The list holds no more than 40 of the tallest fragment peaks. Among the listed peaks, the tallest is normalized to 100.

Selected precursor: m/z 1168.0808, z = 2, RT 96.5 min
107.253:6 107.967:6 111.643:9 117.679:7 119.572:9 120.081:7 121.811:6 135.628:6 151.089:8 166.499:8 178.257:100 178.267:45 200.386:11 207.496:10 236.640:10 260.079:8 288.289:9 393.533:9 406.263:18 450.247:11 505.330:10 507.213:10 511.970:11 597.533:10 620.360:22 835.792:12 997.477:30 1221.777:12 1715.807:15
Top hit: (+304.21)-TVDLSGQAFDEAFAEFQR (prob. 0.90)
Formula: C98[13C]7H156N24[15N]2O34 | Calculated monoisotopic mass: 2334.1453 Da | Bonds covered: 5 of 17 | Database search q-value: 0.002 | Protein: Myomesin-1 (Myom1, Q62234) | Position in protein: 1525-1542 | Protein's organism: Mus musculus | Observed mass: 2334.147 Da | Order taken from the database: L4-D10, E11-E15, F16-R18
Annotation:
120.081  imm F
406.263  b1
450.247  y3
505.330  b2
620.360  b3
997.477  y8
1715.807  y15

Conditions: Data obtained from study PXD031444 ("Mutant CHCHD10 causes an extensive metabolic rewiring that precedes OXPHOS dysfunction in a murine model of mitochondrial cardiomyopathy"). Taxonomy: Mus musculus. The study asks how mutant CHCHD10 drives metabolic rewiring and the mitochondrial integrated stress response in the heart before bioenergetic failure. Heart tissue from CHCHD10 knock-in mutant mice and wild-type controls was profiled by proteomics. The sample: material: heart. The peptides come from proteins digested with trypsin. For these measurements the instrument was Orbitrap Fusion Lumos and fragmentation was done by HCD.